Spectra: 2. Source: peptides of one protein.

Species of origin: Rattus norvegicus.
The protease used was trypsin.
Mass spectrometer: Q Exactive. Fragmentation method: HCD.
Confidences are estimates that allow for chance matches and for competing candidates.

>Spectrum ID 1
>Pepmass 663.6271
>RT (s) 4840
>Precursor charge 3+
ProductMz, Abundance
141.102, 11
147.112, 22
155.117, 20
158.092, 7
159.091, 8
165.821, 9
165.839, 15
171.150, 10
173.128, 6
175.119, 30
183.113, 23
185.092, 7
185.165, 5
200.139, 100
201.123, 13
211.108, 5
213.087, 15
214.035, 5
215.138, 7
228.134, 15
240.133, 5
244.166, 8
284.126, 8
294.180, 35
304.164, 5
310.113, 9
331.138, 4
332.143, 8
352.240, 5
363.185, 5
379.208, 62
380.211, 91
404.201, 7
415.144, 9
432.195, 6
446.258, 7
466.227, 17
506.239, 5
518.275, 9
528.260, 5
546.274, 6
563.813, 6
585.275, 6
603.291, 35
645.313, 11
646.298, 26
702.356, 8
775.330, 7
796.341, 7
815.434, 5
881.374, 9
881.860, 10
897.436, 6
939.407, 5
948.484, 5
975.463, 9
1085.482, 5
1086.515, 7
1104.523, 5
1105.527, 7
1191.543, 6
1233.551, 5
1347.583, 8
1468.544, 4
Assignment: NLPDSDNEEC(cam)LVHGDFK
Match confidence: high
Alternatives: n/a
Ion assignments: 147.112 -> y1; 200.139 -> a2; 211.108 -> b2-NH3; 228.134 -> b2; 294.180 -> y2; 310.113 -> internal HGD; 415.144 -> internal PDSD; 466.227 -> y4; 585.275 -> y5-H2O; 603.291 -> y5; 702.356 -> y6; 775.330 -> y13^2+; 815.434 -> y7; 881.374 -> y15^2+; 975.463 -> y8; 1086.515 -> y9-H2O; 1104.523 -> y9; 1105.527 -> y9 M+1; 1233.551 -> y10; 1347.583 -> y11

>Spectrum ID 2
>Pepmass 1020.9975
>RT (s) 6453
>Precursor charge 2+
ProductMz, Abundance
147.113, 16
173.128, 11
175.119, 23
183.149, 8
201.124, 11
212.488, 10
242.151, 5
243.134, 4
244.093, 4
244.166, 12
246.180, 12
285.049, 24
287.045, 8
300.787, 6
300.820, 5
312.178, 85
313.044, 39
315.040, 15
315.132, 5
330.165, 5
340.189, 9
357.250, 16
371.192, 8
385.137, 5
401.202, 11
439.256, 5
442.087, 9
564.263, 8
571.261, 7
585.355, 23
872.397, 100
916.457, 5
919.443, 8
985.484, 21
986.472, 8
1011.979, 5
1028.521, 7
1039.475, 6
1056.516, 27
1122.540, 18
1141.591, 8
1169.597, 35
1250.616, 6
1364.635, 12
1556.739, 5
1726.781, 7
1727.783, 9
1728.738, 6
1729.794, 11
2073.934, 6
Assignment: SLEAYLNQHLPGFGSDHR
Match confidence: high
Alternatives: n/a
Ion assignments: 173.128 -> a2; 175.119 -> y1; 201.124 -> b2; 243.134 -> internal LE; 312.178 -> y2; 330.165 -> b3; 401.202 -> b4; 564.263 -> b5; 571.261 -> y5; 872.397 -> y8; 919.443 -> b8; 985.484 -> y9; 1011.979 -> precursor-H2O^2+; 1028.521 -> a9; 1039.475 -> b9-NH3; 1056.516 -> b9; 1122.540 -> y10; 1141.591 -> a10; 1169.597 -> b10; 1250.616 -> y11; 1364.635 -> y12; 1729.794 -> b16

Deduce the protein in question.
Acyl-CoA dehydrogenase family member 11 (Acad11, B3DMA2).

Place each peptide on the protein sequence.
SLEAYLNQHLPGFGSDHR (22-39), NLPDSDNEECLVHGDFK (206-222).

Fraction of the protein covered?
35 of 779 residues (4%).